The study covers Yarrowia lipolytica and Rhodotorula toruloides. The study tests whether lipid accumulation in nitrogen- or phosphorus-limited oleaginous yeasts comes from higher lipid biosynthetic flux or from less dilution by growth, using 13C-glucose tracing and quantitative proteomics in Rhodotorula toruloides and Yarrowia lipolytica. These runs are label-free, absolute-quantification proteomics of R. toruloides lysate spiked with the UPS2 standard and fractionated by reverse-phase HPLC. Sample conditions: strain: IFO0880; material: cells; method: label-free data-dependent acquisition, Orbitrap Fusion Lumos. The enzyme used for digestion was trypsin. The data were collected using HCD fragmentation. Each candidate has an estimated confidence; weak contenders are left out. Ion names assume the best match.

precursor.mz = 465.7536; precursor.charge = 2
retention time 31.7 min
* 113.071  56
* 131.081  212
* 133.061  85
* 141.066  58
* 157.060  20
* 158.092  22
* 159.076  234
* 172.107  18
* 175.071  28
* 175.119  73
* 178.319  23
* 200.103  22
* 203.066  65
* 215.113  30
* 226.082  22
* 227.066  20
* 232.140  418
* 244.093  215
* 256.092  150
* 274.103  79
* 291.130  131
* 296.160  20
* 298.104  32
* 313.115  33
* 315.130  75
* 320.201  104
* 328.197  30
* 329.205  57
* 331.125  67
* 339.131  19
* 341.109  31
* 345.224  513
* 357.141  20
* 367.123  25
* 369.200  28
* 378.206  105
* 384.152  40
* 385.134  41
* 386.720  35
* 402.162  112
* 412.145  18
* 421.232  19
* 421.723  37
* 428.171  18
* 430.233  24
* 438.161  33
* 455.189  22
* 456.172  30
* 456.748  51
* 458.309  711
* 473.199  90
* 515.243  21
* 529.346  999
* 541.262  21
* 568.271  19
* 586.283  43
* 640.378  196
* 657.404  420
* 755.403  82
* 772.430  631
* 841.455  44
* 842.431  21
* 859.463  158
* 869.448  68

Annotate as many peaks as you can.
175.119 [y1 +R] | 232.140 [y2 +G] | 345.224 [y3 +L] | 458.309 [y4 +L] | 529.346 [y5 +A] | 657.404 [y6 +Q] | 329.205 [y6^2+] | 772.430 [y7 +D] | 386.720 [y7^2+] | 859.463 [y8 +S] | 430.233 [y8^2+] | 159.076 [b2 +AS] | 274.103 [b3 +D] | 402.162 [b4 +Q] | 473.199 [b5 +A] | 586.283 [b6 +L] | 158.092 [y1-NH3] | 215.113 [y2-NH3] | 328.197 [y3-NH3] | 640.378 [y6-NH3] | 755.403 [y7-NH3] | 378.206 [y7-NH3^2+] | 841.455 [y8-H2O] | 842.431 [y8-NH3] | 421.232 [y8-H2O^2+] | 421.723 [y8-NH3^2+] | 141.066 [b2-H2O] | 256.092 [b3-H2O] | 384.152 [b4-H2O] | 385.134 [b4-NH3] | 455.189 [b5-H2O] | 456.172 [b5-NH3] | 568.271 [b6-H2O] | 131.081 [a2] | 456.748 [precursor-H2O^2+] | 172.107 [int(QA-CO)] | 175.071 [int(SD-CO)] | 200.103 [int(QA)] | 203.066 [int(SD)] | 244.093 [int(DQ)] | 313.115 [int(SDQ-H2O)] | 315.130 [int(DQA)] | 331.125 [int(SDQ)]

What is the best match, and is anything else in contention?
ASDQALLGR
Posterior probability: 99%

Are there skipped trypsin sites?
No missed cleavages.

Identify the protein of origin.
BY PROTMAP: gi|472582241|gb|EMS19937.1| RanBP1 domain containing protein [Rhodosporidium toruloides NP11] gi|647399656|emb|CDR44554.1| RHTO0S09e06150g1_1 [Rhodosporidium toruloides] (FGENESH: predicted gene_11.90, A0A0K3CLA5, Rhodotorula toruloides), residues 32 to 40 (other genes whose proteins hold it: 1).

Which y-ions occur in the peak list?
y1, y2, y3, y4, y5, y6, y7 and y8.